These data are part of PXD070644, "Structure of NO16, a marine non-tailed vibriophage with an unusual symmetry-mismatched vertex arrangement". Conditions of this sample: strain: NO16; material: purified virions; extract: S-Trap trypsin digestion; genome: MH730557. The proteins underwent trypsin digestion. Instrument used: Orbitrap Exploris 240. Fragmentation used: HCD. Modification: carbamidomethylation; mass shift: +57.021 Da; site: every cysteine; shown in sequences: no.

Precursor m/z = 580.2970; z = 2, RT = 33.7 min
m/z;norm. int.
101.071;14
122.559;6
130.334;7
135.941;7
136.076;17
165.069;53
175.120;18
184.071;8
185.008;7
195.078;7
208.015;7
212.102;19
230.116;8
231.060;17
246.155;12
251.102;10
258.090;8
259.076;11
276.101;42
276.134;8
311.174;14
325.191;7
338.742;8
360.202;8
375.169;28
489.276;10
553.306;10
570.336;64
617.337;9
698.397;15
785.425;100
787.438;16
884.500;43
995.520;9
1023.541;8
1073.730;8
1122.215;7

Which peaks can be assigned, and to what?
mz,ion
175.120,y1 +R
246.155,y2 +A
360.202,y3 +N
570.336,y5 +PL
698.397,y6 +Q
785.425,y7 +S
884.500,y8 +V
276.101,b2 +M[+15.9949]Q
375.169,b3 +V
553.306,y5-NH3
995.520,y9-NH3
212.102,b2-CH4SO
258.090,b2-H2O
259.076,b2-NH3
311.174,b3-CH4SO
101.071,immonium Q

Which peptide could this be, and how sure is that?
M[+15.9949]QVSQPLNAR, firm, 99%

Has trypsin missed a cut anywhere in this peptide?
None present.

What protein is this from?
Uncharacterized protein (EAY07_15810, A0AAW4ALW3, Vibrio anguillarum), residues 1 to 10.

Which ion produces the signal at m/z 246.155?
Assignment for m/z 246.155: y2, i.e. the last 2 residues (AR), charge 1+.